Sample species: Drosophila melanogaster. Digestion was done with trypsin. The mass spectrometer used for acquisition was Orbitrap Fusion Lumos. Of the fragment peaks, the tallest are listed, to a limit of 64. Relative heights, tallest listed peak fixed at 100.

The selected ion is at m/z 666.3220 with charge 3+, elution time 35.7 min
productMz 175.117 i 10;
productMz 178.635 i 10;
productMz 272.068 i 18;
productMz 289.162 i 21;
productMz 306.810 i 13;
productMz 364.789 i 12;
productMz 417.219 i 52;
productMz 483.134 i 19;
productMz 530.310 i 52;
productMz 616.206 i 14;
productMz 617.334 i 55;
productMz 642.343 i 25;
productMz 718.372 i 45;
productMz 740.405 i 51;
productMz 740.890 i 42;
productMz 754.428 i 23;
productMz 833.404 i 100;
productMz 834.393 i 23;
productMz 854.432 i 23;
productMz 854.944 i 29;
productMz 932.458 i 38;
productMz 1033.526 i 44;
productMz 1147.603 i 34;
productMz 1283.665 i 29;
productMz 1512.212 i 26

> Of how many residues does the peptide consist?
Residues: 18.

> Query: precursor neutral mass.
Mass (neutral) 1995.944 Da, computed as (m/z − 1.00728) × 3.

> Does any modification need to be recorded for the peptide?
Yes. Present: carbamidomethylation on C2.

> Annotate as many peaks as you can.
175.117 is y1; 272.068 is b2-H2O; 289.162 is y3; 417.219 is y4; 530.310 is y5; 617.334 is y6; 642.343 is y12++; 718.372 is y7; 740.405 is y14++; 833.404 is y8; 854.432 is y16++; 1033.526 is y10; 1283.665 is y12

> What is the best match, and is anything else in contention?
#1 EC[Carbamidomethyl]NNPVHLTVDTSLQGGR | 0.99

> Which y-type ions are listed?
y1, y3, y4, y5, y6, y7, y8, y10, y12, y14 and y16.

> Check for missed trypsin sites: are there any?
Zero missed sites.